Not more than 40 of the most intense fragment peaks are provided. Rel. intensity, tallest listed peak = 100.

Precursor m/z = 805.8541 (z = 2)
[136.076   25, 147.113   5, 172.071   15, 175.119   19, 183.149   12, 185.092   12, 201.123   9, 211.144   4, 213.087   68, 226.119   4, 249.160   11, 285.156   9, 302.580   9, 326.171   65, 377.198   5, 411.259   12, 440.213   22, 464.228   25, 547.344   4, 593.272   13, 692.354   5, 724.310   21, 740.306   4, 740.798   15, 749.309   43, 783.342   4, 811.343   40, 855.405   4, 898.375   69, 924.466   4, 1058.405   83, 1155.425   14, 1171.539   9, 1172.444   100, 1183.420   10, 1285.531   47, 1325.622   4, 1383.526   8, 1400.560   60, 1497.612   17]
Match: LPDLNC(+57.02)SSMESAMR
Probability correct: 0.99
Modifications: carbamidomethylation on C6; Mass error: +2.4 ppm; Share of listed intensity explained: 84%; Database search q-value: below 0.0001; From protein: Large ribosomal subunit protein uL11c (KK1_007439, A0A151U660); Position in protein: 176-189; Measured neutral mass: 1609.694 Da; Order taken from the database: A12-M13
Ion assignments: 175.119 y1; 183.149 a2; 185.092 internal PD-28; 211.144 b2; 213.087 internal PD; 326.171 b3; 377.198 y3; 440.213 internal PDLN; 464.228 y4; 593.272 y5; 724.310 y6; 740.306 y13-18^2+; 740.798 y13-17^2+; 749.309 y13^2+; 811.343 y7; 898.375 y8; 1058.405 y9; 1155.425 y10-17; 1172.444 y10; 1285.531 y11; 1383.526 y12-17; 1400.560 y12; 1497.612 y13

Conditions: Material from Cajanus cajan was analysed. Conditions of this sample: material: leaf. Proteolysis was carried out with trypsin. Acquisition was done on Q Exactive HF.